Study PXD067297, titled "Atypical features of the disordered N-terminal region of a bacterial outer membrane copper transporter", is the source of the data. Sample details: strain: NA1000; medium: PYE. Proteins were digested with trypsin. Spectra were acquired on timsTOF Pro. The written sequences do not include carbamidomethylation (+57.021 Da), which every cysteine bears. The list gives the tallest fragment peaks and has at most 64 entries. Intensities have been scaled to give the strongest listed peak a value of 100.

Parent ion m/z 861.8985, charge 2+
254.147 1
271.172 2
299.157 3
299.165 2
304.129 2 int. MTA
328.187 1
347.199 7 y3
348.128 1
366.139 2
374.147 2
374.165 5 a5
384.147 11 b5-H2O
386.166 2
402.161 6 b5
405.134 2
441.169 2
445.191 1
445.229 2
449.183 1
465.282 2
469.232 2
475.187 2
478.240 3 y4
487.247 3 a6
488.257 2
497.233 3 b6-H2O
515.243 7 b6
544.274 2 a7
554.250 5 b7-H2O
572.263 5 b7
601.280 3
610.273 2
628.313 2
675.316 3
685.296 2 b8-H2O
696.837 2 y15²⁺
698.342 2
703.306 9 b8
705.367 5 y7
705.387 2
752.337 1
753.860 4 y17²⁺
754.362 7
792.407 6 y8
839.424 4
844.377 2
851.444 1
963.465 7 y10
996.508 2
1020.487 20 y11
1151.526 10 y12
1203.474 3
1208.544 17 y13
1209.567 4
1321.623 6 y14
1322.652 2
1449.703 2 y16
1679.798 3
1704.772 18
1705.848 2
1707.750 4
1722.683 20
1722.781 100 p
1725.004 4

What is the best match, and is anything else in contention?
SEGGALGMGGNSGGLMTAR
Conf.: 0.99

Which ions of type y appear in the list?
y3, y4, y7, y8, y10, y11, y12, y13, y14, y15, y16 and y17.

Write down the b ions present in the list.
b5, b6, b7 and b8.

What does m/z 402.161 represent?
Peak m/z 402.161 -> b5: the first 5 residues (SEGGA), charge 1+.

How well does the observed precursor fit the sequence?
The m/z should be 861.8985 in theory, so the error is 0.0 ppm.